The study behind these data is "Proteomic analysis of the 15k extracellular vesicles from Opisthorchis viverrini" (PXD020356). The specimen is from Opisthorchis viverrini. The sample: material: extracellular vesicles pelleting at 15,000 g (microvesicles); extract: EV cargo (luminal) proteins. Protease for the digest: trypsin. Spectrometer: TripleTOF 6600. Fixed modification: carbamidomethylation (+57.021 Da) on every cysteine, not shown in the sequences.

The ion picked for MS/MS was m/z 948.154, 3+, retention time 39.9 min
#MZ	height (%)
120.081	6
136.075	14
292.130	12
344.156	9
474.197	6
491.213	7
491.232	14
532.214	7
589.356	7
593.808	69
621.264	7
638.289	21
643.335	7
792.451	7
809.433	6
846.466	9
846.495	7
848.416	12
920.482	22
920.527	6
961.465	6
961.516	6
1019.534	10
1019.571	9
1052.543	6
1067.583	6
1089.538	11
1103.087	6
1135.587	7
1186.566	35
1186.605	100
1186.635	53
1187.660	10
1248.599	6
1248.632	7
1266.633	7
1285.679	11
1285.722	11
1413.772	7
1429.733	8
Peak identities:
  589.356 y5
  846.466 y7
  1089.538 y9
  1186.605 y10
  593.808 y10^2+
  1285.679 y11
  643.335 y11^2+
  1103.087 y19^2+
  344.156 b4
  491.232 b5
  638.289 b6
  848.416 b8
  1266.633 b12
  1429.733 b13
  474.197 b5-17
  621.264 b6-17
  1248.632 b12-18
  292.130 internal YQ
  120.081 F immonium
  136.075 Y immonium
Leading candidate: SGAQFFPIGFTLYQVPQDQESLLTR
Assignment confidence: good
Modified residues: none
Backbone bonds with an ion: 11 of 24
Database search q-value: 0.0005
Precursor neutral mass: 2841.440 Da
Order taken from the database: S1-Q4, P7-I8, G9-L12, Q17-D18, Q19-E20, S21-R25